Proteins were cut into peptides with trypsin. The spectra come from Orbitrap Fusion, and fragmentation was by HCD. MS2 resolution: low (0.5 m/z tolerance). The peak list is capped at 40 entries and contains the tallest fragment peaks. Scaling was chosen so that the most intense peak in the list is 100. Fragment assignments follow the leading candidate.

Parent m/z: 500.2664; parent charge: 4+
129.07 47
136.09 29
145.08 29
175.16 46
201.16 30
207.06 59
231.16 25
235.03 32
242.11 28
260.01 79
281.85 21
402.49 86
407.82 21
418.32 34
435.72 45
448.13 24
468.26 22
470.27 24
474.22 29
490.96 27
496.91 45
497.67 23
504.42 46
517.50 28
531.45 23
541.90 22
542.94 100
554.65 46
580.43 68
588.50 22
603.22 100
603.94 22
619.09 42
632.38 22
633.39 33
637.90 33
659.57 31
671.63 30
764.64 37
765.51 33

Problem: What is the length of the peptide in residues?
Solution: It has 18 residues.

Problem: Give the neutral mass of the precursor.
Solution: The calculation (m/z − 1.00728) × 4 returns 1997.036 Da.

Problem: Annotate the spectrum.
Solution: 175.16 [y1] | 418.32 [y3] | 531.45 [y4] | 659.57 [y5] | 468.26 [y7++] | 496.91 [y8++] | 554.65 [y9++] | 603.22 [y10++] | 402.49 [y10+++] | 671.63 [y11++] | 448.13 [y11+++] | 490.96 [y12+++] | 542.94 [y14+++] | 580.43 [y15+++] | 619.09 [y16+++] | 637.90 [y17+++] | 145.08 [b2] | 260.01 [b3] | 242.11 [b3-H2O] | 136.09 [imm. Y]

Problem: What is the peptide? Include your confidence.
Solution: SGDLGVKHPDGYIQLKDR
Chance of being right: 0.99
Competing matches: -